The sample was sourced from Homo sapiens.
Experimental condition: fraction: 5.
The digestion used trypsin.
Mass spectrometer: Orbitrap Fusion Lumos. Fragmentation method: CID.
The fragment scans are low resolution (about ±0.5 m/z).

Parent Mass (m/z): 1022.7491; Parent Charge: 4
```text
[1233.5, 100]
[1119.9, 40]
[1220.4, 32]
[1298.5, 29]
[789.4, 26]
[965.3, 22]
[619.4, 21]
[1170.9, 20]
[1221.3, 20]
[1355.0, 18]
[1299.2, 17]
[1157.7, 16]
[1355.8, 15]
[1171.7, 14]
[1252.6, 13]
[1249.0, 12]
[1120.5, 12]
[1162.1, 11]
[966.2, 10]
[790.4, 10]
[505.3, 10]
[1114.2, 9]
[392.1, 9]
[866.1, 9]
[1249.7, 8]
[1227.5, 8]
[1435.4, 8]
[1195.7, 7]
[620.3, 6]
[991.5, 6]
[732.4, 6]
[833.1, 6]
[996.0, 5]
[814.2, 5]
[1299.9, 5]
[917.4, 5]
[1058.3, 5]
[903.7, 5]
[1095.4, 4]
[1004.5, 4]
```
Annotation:
392.1 y3 +GC[Carbamidomethyl]R
505.3 y4 +L
619.4 y5 +N
732.4 y6 +L
789.4 y7 +G
917.4 y8 +Q
1004.5 y9 +S
1095.4 b9
1114.2 b17^2
1170.9 b18^2 +I
1249.0 b20^2 +VG
1298.5 b21^2 +V
1355.0 b22^2 +L
903.7 b22^3
1119.9 b28^3
866.1 b21^3 or y16-H2O^2
965.3 b14^2 or b8-NH3
1220.4 b19^2 or y11
620.3 y5 13C
790.4 y7 13C
Interpretation: [Acetyl]-MEATLEQHLEDTMK[TMT6plex]NPSIVGVLC[Carbamidomethyl]TDSQGLNLGC[Carbamidomethyl]R (0.99)
Error: -0.3 ppm
Share of listed intensity explained: 50%
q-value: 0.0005
Protein: Ragulator complex protein LAMTOR5 (LAMTOR5, O43504)
Position in protein: 1-34